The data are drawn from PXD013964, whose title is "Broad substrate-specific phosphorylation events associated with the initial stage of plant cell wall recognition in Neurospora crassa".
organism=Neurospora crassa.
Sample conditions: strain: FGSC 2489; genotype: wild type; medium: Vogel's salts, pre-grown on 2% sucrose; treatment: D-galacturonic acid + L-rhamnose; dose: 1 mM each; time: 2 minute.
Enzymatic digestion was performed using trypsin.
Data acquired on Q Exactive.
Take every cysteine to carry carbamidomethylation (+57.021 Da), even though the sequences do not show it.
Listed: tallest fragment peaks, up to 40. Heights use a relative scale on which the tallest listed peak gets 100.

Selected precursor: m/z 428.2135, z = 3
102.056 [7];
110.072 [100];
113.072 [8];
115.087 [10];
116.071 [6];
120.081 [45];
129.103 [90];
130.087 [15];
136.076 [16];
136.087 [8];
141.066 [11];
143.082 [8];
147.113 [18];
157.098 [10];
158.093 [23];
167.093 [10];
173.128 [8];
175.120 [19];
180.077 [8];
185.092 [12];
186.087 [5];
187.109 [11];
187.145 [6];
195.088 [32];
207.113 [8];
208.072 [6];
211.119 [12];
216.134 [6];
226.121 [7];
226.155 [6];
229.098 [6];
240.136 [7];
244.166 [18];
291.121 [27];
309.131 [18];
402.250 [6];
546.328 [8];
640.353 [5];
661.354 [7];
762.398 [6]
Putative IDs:
#1 NAFSTTDSSKPK, probability 99%
Precursor mass error: -1.1 ppm; Bonds covered: 6 of 11; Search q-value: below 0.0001; Organism: Neurospora crassa; Neutral mass: 1281.619 Da; Order not shown by the fragments: N1-A2, F3-T5, S8-K10
Fragment matches:
120.081 immonium F
129.103 y1-H2O+
130.087 y1-NH3+
147.113 y1+
158.093 a2+
186.087 b2+
226.155 y2-H2O+
244.166 y2+
546.328 y5+
661.354 y6+
762.398 y7+